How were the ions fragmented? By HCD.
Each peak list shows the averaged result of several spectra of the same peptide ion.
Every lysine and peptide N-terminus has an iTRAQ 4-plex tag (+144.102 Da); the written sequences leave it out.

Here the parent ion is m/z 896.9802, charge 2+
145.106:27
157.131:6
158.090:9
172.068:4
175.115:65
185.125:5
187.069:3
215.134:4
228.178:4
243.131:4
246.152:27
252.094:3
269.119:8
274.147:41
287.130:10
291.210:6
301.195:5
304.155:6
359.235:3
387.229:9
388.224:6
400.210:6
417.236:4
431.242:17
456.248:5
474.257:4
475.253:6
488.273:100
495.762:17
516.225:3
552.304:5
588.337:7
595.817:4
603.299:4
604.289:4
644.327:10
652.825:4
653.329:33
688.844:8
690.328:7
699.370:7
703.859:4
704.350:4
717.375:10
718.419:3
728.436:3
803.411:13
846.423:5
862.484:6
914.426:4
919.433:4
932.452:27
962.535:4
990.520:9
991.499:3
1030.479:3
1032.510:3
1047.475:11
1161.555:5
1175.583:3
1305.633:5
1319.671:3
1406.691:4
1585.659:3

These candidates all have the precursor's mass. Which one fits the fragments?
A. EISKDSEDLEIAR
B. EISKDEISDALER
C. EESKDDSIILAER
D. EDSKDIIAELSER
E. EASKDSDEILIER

Final answer: B, EISKDEISDALER. How many b and y ions match? 14 for A, 21 for B, 6 for C, 4 for D and 5 for E.

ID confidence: firm, 99%
Fragment assignments: 145.106 [intact tag] | 157.131 [int AL-CO] | 158.090 [y_1-NH3] | 175.115 [y_1] | 185.125 [int AL] | 187.069 [int DA] | 215.134 [int EI-CO] | 243.131 [int EI] | 246.152 [a_1] | 274.147 [b_1] | 287.130 [y_2-NH3] | 304.155 [y_2] | 359.235 [a_2] | 387.229 [b_2] | 388.224 [int KD] | 400.210 [y_3-NH3] | 417.236 [y_3] | 456.248 [b_3-H2O] | 474.257 [b_3] | 475.253 [int SKD] | 488.273 [y_4] | 495.762 [b_6^2] | 552.304 [b_7^2] | 588.337 [int ISKD] | 595.817 [b_8^2] | 603.299 [y_5] | 604.289 [int SKDE] | 644.327 [b_9-H2O^2] | 653.329 [b_9^2] | 688.844 [b_10^2] | 690.328 [y_6] | 703.859 [y_11^2] | 704.350 [y_11^2 iso1] | 728.436 [b_4-H2O] | 803.411 [y_7] | 932.452 [y_8] | 990.520 [b_6] | 1047.475 [y_9] | 1319.671 [y_10] | 1406.691 [y_11]